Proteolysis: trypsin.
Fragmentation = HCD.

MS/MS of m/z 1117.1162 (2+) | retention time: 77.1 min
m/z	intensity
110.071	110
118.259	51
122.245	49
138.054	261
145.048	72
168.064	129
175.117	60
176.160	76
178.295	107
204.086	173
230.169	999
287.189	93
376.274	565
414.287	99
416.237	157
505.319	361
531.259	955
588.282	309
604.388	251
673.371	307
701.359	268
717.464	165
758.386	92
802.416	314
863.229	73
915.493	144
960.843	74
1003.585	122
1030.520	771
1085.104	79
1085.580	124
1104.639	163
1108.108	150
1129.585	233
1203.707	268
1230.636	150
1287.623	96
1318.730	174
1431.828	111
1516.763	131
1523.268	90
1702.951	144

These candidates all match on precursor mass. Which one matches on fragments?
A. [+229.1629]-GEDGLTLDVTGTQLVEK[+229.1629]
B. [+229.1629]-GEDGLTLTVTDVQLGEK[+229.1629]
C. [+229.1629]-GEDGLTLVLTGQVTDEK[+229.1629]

A fits best.

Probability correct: 99%
Fragment matches:
* 376.27 = y1
* 505.32 = y2
* 604.39 = y3
* 717.46 = y4
* 1003.59 = y7
* 1104.64 = y8
* 1203.71 = y9
* 1318.73 = y10
* 1431.83 = y11
* 1702.95 = y14
* 287.19 = b1
* 416.24 = b2
* 531.26 = b3
* 588.28 = b4
* 701.36 = b5
* 802.42 = b6
* 915.49 = b7
* 1030.52 = b8
* 1129.59 = b9
* 1230.64 = b10
* 1516.76 = b13
* 673.37 = a5
* 1108.11 = precursor-H2O++
* 230.17 = tag ion